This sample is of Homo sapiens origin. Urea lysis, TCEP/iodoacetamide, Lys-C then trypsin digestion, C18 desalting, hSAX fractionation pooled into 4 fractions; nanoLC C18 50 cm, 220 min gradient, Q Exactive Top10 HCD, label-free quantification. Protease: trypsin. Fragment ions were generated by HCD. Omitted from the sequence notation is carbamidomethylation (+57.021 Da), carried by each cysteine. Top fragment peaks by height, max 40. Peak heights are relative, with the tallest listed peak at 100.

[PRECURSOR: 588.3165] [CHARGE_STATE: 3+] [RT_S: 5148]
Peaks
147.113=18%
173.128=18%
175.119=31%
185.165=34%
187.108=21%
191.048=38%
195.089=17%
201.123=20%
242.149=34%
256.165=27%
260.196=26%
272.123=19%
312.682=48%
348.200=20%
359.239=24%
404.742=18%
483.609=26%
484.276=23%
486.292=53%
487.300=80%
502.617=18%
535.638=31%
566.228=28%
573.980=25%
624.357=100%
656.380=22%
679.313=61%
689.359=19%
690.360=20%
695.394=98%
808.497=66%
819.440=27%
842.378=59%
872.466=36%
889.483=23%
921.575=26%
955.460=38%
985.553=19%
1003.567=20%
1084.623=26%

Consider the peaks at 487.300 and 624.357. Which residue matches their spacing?
Observed 137.057, residue mass 137.059, matched to histidine (H).

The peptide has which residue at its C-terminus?
Arginine, symbol R.

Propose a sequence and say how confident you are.
- [Carbamyl]-DVGHNIYILAHQLAR	99%

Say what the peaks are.
175.119: y1 | 359.239: y3 | 487.300: y4 | 624.357: y5 | 312.682: y5++ | 695.394: y6 | 348.200: y6++ | 404.742: y7++ | 1084.623: y9 | 656.380: y11++ | 483.609: y12+++ | 502.617: y13+++ | 535.638: y14+++ | 566.228: b5 | 679.313: b6 | 842.378: b7 | 955.460: b8 | 195.089: internal GH | 242.149: internal QL